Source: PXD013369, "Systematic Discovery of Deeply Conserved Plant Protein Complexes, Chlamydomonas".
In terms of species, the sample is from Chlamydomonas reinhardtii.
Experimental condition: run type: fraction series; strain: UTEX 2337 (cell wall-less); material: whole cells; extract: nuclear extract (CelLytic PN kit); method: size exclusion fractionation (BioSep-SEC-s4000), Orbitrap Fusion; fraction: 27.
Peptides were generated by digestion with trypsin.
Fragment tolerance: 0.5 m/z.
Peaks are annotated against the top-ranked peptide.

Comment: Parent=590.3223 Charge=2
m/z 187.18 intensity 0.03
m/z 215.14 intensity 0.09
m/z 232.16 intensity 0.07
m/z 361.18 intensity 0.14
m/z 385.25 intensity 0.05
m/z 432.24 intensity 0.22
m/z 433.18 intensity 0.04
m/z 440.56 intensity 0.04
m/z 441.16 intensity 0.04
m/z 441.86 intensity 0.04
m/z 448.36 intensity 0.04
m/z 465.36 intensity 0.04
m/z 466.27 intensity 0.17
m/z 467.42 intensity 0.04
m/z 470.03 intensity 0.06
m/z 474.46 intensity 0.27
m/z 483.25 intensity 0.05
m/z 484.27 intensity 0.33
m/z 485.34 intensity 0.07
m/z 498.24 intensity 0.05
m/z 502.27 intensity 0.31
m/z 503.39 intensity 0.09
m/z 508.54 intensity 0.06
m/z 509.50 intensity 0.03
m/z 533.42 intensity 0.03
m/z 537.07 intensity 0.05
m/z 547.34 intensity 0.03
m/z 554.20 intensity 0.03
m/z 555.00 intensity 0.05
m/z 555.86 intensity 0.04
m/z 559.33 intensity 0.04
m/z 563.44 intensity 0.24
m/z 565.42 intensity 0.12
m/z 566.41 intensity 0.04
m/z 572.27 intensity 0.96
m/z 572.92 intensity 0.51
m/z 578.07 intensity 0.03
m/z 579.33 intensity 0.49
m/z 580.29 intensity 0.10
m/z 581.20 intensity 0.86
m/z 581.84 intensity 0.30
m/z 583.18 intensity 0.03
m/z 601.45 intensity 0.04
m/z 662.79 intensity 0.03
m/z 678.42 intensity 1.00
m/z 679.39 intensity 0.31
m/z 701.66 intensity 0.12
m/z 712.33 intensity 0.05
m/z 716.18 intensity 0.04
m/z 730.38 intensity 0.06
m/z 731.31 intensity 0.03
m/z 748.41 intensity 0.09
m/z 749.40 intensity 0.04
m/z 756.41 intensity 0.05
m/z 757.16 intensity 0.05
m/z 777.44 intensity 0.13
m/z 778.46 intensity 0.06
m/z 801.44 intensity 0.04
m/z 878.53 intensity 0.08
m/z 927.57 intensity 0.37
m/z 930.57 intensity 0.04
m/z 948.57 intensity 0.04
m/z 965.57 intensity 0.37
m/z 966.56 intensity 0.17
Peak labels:
y2 +GR: 232.16
y3 +E: 361.18
y4 +A: 432.24
y5 +F: 579.33
y6 +V: 678.42
y7 +V: 777.44
y8 +T: 878.53
y9 +S: 965.57
y9²⁺: 483.25
b2 +LT: 215.14
b5 +STV: 502.27
b6 +V: 601.45
b7 +F: 748.41
b9 +AE: 948.57
y9-H2O²⁺: 474.46
b4-H2O: 385.25
b5-H2O: 484.27
b7-H2O: 730.38
b8-H2O: 801.44
b9-H2O: 930.57
a2: 187.18
prec-H2O²⁺: 581.20
y4 13C: 433.18
b5-H2O 13C: 485.34
b5 13C: 503.39
y5 13C: 580.29
y6 13C: 679.39
b7-H2O 13C: 731.31
b7 13C: 749.40
y7 13C: 778.46
y9 13C: 966.56
Candidate peptides:
1) LTSTVVFAEGR	0.99
Molecular formula: C52H86N14O17
Backbone bonds with an ion: 8 of 10
From protein: HotDog ACOT-type domain-containing protein (CHLRE_01g037350v5, A0A2K3E750)
Organism: Chlamydomonas reinhardtii
Order not shown by the fragments: L1-T2, G10-R11